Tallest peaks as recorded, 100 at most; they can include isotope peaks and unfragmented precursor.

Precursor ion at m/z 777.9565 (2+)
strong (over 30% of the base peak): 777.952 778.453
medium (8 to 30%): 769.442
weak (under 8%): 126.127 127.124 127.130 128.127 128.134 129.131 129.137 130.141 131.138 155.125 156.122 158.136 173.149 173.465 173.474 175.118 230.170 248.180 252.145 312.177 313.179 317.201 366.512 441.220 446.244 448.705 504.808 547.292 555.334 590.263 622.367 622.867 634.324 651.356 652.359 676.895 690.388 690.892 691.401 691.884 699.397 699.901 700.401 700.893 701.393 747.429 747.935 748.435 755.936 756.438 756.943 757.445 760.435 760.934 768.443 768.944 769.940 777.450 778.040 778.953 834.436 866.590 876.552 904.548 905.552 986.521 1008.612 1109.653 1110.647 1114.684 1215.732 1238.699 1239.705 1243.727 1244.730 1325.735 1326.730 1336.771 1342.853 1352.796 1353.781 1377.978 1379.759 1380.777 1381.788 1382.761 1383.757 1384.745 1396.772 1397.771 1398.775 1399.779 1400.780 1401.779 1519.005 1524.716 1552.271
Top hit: (tmt)-SETK(tmt)PLEHR
P(correct): 90%
Modified residues: a TMT 6/10/11-plex tag on the N-terminus and a TMT 6/10/11-plex tag on K4
Theoretical neutral mass: 1553.8931 Da
Matched intensity: 79%
From protein: Saccharopine dehydrogenase [NAD(+), L-lysine-forming] (CTHT_0060440, G0SF14)
Position in protein: 10-18
Species: Chaetomium thermophilum
Neutral mass: 1553.898 Da
Stretches of unproven order: P5-L6
Peak annotations: 126.127: reporter; 127.124: reporter; 127.130: reporter; 128.127: reporter; 128.134: reporter; 129.131: reporter; 129.137: reporter; 130.141: reporter; 131.138: reporter; 175.118: y1; 230.170: cleaved tag; 312.177: y2; 313.179: y2 isotope; 317.201: b1; 441.220: y3; 446.244: b2; 504.808: y6(2+); 547.292: b3; 555.334: y7(2+); 622.367: b7(2+); 622.867: b7(2+) isotope; 634.324: y5-17; 651.356: y5; 652.359: y5 isotope; 690.892: b8(2+); 768.944: prec-18(2+); 769.442: prec-17(2+); 769.940: prec-17(2+) isotope; 777.952: prec(2+); 778.453: prec(2+) isotope; 778.953: prec(2+) 2nd isotope; 876.552: a4; 904.548: b4; 905.552: b4 isotope; 1008.612: y6; 1109.653: y7; 1110.647: y7 isotope; 1114.684: b6; 1215.732: a7; 1238.699: y8; 1239.705: y8 isotope; 1243.727: b7; 1244.730: b7 isotope; 1352.796: a8; 1380.777: b8; 1381.788: b8 isotope

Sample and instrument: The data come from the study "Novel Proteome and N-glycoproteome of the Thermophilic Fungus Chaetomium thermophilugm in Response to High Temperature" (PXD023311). Source organism: Thermochaetoides thermophila. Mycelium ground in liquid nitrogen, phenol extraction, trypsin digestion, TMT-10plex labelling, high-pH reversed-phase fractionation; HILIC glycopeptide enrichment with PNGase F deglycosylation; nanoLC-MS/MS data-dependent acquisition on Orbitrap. Experimental condition: strain: CGMCC 3.17990; material: mycelium; medium: CCM medium; time: 3 days growth; temperature: 30, 50 and 55 °C mixed in one TMT set; fraction: 16. The proteins were cleaved with trypsin. For these measurements the instrument was Q Exactive Plus and fragmentation was done by HCD.